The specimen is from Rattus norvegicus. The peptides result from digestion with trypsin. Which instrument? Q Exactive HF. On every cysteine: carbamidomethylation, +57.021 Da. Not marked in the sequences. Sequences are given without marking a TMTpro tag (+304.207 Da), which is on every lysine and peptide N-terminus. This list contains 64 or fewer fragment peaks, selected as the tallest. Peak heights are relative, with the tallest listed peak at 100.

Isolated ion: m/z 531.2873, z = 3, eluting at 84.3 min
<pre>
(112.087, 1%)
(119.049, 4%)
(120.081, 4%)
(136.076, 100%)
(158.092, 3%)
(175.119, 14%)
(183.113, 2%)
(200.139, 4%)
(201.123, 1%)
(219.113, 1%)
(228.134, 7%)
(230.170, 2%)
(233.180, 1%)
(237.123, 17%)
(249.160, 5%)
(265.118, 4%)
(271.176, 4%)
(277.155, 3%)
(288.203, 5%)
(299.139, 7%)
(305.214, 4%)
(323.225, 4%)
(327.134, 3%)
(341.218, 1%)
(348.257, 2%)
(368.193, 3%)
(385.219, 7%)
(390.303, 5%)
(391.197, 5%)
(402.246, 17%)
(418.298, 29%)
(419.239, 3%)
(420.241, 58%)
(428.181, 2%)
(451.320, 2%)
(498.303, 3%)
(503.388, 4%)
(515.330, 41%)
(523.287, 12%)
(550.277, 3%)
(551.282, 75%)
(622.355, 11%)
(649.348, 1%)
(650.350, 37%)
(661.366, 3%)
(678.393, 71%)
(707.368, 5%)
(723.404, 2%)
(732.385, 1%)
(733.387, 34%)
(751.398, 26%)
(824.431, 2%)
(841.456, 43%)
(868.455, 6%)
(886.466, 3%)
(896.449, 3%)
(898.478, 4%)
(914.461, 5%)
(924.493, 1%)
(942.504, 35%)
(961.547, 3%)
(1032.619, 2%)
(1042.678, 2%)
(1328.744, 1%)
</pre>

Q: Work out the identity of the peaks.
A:
imm R-NH3: 112.087
imm Y: 136.076
y1-NH3: 158.092
y1: 175.119
internal-VT-H2O: 183.113
internal-LN-CO: 200.139
internal-VT: 201.123
internal-LN: 228.134
internal-TY-CO: 237.123
internal-YL-CO: 249.160
internal-TY: 265.118
y2-NH3: 271.176
internal-YL: 277.155
y2: 288.203
internal-YY-CO: 299.139
intact tag: 305.214
internal-YY: 327.134
internal-LNL: 341.218
y3-NH3: 385.219
internal-YLN: 391.197
y3: 402.246
b1: 420.241
internal-TYY: 428.181
y4-NH3: 498.303
y4: 515.330
a2: 523.287
b2: 551.282
a3: 622.355
b3: 650.350
y5-NH3: 661.366
y5: 678.393
a4: 723.404
b4-H2O: 733.387
b4: 751.398
y6-NH3: 824.431
y6: 841.456
a5: 886.466
b5-H2O: 896.449
b5: 914.461
y7-H2O: 924.493
y7: 942.504

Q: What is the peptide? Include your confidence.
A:
1. DMVTYYLNLR 99%

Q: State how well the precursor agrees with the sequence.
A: The calculated m/z equals 531.2873; accordingly, the error equals 0.0 ppm.

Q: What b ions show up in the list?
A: b1, b2, b3, b4 and b5.